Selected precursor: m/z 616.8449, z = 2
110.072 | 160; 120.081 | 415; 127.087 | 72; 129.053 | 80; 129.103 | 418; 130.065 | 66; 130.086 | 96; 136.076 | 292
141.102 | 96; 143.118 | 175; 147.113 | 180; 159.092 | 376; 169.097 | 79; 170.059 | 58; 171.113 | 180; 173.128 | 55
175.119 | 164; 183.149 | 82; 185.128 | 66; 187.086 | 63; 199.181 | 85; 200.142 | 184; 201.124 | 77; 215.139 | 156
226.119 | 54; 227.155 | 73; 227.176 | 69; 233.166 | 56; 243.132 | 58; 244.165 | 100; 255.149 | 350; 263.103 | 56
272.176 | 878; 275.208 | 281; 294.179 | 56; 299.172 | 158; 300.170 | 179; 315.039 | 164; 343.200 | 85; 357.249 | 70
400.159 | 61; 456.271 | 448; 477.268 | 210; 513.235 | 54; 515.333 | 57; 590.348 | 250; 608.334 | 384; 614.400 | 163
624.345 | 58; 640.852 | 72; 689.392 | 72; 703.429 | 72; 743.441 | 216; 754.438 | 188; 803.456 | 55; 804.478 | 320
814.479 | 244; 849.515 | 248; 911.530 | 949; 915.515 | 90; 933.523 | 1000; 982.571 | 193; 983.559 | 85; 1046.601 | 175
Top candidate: WIETILSDKK (99%)
Modifications: none
Precursor mass error: -4.9 ppm
Matched intensity: 41%
Order not shown by the fragments: S7-D8
Fragment assignments: 933.523 is y8 | 272.176 is a2 | 129.103 is y1-H2O | 608.334 is prec-NH3^2 | 159.092 is W immonium | 804.478 is y7 | 275.208 is y2 | 590.348 is y5 | 477.268 is y4 | 147.113 is y1 | 300.170 is b2 | 1046.601 is y9 | 130.086 is y1-NH3 | 915.515 is y8-H2O | 703.429 is y6
Probable second peptide in the scan: GLQLSALALAPAEVQVLR (3+, m/z 617.03): 171.113 is b2 | 175.119 is y1 | 299.172 is b3 | 614.400 is y5 | 743.441 is y6 | 754.438 is b8 | 814.479 is y7 | 911.530 is y8

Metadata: In terms of species, the sample is from Homo sapiens. Fragmentation type: HCD.